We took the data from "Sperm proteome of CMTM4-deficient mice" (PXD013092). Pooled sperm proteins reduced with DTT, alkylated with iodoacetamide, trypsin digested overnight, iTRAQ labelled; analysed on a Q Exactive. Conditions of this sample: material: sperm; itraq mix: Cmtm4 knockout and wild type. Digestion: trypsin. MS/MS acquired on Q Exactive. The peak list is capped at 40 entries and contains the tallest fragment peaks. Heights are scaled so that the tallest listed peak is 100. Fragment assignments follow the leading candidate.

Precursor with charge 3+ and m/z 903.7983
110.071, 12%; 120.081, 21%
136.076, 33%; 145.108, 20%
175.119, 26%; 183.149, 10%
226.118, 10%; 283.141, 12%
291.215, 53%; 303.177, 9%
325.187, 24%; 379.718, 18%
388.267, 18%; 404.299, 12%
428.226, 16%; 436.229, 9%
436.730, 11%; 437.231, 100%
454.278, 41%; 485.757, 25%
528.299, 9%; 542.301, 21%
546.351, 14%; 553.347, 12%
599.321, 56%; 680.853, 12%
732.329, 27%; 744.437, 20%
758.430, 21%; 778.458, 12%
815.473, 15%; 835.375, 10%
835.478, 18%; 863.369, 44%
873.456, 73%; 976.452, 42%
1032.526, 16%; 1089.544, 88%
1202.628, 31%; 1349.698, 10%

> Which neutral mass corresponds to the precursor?
A neutral mass of 2708.373 Da follows from (m/z − 1.00728) × 3.

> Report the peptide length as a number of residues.
A total of 23 residues.

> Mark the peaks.
* 175.119 = y1 +R
* 303.177 = y3 +GA
* 744.437 = y8
* 815.473 = y9 +A
* 1032.526 = y11 +GC(cam)
* 1089.544 = y12 +G
* 1202.628 = y13 +I
* 1349.698 = y14 +F
* 546.351 = b2 +(itraq4)-EK(itraq4)
* 758.430 = b4 +PD
* 379.718 = b4(2+)
* 873.456 = b5 +D
* 437.231 = b5(2+)
* 485.757 = b6(2+) +P
* 542.301 = b7(2+) +L
* 599.321 = b8(2+) +N
* 680.853 = b9(2+) +Y
* 428.226 = b5-H2O(2+)
* 325.187 = int(PLN)
* 120.081 = F immonium
* 136.076 = Y immonium
* 145.108 = intact tag

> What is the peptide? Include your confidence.
  (itraq4)-EK(itraq4)PDDPLNYFIGGC(cam)AGGLTLGAR [0.99]

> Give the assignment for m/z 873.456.
m/z 873.456: b5, the first 5 residues (EKPDD), charge 1+.

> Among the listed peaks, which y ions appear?
y1, y3, y8, y9, y11, y12, y13 and y14.

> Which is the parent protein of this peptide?
NADH dehydrogenase [ubiquinone] 1 alpha subcomplex subunit 11 (Ndufa11, Q9D8B4), residues 82 to 104.